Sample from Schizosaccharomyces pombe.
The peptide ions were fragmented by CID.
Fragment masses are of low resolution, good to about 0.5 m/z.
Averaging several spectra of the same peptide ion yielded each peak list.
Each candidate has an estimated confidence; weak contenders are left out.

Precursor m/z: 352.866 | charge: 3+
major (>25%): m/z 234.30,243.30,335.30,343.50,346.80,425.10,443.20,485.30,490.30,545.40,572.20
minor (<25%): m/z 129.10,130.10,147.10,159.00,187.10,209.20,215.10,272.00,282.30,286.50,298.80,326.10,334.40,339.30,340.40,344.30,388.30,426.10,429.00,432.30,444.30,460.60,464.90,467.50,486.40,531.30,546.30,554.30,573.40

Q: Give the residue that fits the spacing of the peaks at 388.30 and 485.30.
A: The spacing of 97.00 matches proline (P), whose residue mass is 97.05.

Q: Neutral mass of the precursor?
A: Mass (neutral) 1055.576 Da, computed as (m/z − 1.00728) × 3.

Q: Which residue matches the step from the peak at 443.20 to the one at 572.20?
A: Gap of 129.00 observed, consistent with residue mass 129.04 for glutamate (E).

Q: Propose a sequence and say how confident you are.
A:
  HASFEPIKK | 99%

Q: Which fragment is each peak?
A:
m/z 147.10: y_1
m/z 388.30: y_3
m/z 485.30: y_4
m/z 243.30: y_4(2+)
m/z 425.10: y_7(2+)
m/z 460.60: y_8(2+)
m/z 209.20: b_2
m/z 443.20: b_4
m/z 572.20: b_5
m/z 335.30: b_6(2+)
m/z 129.10: y_1-H2O
m/z 130.10: y_1-NH3
m/z 554.30: b_5-H2O
m/z 326.10: b_6-H2O(2+)
m/z 346.80: precursor-H2O(3+)
m/z 444.30: b_4 M+1
m/z 486.40: y_4 M+1

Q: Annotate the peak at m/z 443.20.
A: m/z 443.20 represents b_4, namely the first 4 residues (HASF), charge 1+.

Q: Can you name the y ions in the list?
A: y1, y3, y4, y7 and y8.

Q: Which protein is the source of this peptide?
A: Putative protein disulfide-isomerase C1F5.02 (SPAC1F5.02, Q10057), residues 460 to 468.